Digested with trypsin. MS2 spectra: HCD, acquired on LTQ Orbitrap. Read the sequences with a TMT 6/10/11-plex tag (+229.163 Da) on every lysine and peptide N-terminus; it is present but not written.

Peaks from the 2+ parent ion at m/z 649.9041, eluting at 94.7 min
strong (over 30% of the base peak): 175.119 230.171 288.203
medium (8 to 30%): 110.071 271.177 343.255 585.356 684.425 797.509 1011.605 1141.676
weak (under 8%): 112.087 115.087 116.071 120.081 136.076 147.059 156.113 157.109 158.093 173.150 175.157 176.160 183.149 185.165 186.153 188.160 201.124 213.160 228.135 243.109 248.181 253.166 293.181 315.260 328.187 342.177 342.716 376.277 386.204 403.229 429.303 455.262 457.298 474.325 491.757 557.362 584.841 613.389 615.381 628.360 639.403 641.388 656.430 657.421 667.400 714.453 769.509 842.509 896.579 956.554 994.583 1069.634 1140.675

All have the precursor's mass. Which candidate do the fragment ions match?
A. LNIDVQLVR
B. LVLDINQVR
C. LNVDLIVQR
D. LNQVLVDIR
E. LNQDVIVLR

Candidate D. The number of matched b and y ions is 5 for A, 3 for B, 5 for C, 14 for D and 9 for E.

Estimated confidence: 99%
Peak identities: 175.119 y1, 288.203 y2, 403.229 y3, 615.381 y5, 714.453 y6, 842.509 y7, 956.554 y8, 343.255 b1, 457.298 b2, 585.356 b3, 684.425 b4, 797.509 b5, 896.579 b6, 1011.605 b7, 157.109 y1-H2O, 158.093 y1-NH3, 271.177 y2-NH3, 386.204 y3-NH3, 667.400 b4-NH3, 994.583 b7-NH3, 315.260 a1, 429.303 a2, 557.362 a3, 656.430 a4, 769.509 a5, 641.388 precursor-NH3(2+), 185.165 int(VL-CO), 213.160 int(VL), 228.135 int(QV), 243.109 int(NQ), 328.187 int(LVD), 342.177 int(NQV), 455.262 int(NQVL), 112.087 immonium R-NH3, 230.171 tag ion